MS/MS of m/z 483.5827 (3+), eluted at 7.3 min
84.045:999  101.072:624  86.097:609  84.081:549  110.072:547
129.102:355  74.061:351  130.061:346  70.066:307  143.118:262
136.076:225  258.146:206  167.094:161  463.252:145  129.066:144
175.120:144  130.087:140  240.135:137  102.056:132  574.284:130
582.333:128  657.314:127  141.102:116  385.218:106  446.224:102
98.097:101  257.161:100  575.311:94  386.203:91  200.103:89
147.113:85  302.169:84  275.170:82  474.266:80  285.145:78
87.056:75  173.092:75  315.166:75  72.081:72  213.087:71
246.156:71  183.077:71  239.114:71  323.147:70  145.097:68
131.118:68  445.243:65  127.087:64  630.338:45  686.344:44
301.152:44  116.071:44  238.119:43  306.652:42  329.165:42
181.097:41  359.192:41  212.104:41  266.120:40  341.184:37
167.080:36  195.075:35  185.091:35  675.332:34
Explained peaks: 147.113 y1, 74.061 y1 2+, 275.170 y2, 474.266 y4, 575.311 y5, 258.146 b2, 359.192 b3, 446.224 b4, 574.284 b5, 675.332 b6, 129.102 y1-H2O, 130.087 y1-NH3, 257.161 y2-H2O, 385.218 y3-H2O, 386.203 y3-NH3, 686.344 y6-NH3, 240.135 b2-H2O, 341.184 b3-H2O, 657.314 b6-H2O, 329.165 b6-H2O 2+, 102.056 a1, 301.152 internal-QTA, 445.243 internal-KTSQ, 84.045 imm. E-H2O, 84.081 imm. K-NH3, 101.072 imm. Q
Peptide call: EKTSQTAQTAQQK
Chance of being right: 99%
Monoisotopic mass: 1447.7267 Da
Precursor mass error: -0.3 ppm
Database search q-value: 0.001
Residues whose order the peaks leave open: E1-K2, A7-Q8, A10-Q11

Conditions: The sample under study is from Arabidopsis thaliana. Experimental condition: strain: Col-0; genotype: wild type; extract: heat-stable protein fraction. Proteins were proteolysed with trypsin. Data were collected with HCD fragmentation on Q Exactive HF.